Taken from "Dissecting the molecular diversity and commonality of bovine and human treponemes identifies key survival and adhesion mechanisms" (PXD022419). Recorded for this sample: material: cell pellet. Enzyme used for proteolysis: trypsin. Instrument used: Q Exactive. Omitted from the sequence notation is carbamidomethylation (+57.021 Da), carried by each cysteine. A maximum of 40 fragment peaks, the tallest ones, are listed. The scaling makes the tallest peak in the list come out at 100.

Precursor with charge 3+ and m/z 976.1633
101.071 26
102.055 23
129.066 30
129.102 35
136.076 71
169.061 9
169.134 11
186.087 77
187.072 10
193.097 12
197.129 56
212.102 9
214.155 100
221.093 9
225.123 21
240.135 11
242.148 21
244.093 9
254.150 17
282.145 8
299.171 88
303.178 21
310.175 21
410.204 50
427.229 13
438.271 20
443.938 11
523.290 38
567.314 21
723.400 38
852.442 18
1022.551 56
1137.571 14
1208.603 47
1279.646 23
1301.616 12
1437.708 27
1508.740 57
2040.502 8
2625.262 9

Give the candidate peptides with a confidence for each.
QIGQILTSEGYEVAGTAADGLEGVEKYK
How sure: 99%
Competing matches: none close

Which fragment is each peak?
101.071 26 a(1)
102.055 23 E immonium
129.066 30 int AG
129.102 35 y(1)-H2O
136.076 71 Y immonium
169.061 9 int EG-H2O
169.134 11 n/a
186.087 77 int GQ
187.072 10 int EG
193.097 12 int GY-CO
197.129 56 n/a
212.102 9 n/a
214.155 100 a(2)
221.093 9 int GY
225.123 21 b(2)-NH3
240.135 11 n/a
242.148 21 b(2)
244.093 9 int ADG
254.150 17 n/a
282.145 8 b(3)-NH3
299.171 88 b(3)
303.178 21 n/a
310.175 21 y(2)
410.204 50 b(4)-NH3
427.229 13 b(4)
438.271 20 y(3)
443.938 11 n/a
523.290 38 b(5)-NH3
567.314 21 y(4)
723.400 38 y(6)
852.442 18 y(7)
1022.551 56 y(9)
1137.571 14 y(10)
1208.603 47 y(11)
1279.646 23 y(12)
1301.616 12 b(12)-H2O
1437.708 27 y(14)
1508.740 57 y(15)
2040.502 8 n/a
2625.262 9 n/a

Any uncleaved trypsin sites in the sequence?
Total missed: 1 (after K26).

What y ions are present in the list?
y2, y3, y4, y6, y7, y9, y10, y11, y12, y14 and y15.

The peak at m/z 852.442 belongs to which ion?
m/z 852.442 is identified as y(7), representing the last 7 residues (EGVEKYK), charge 1+.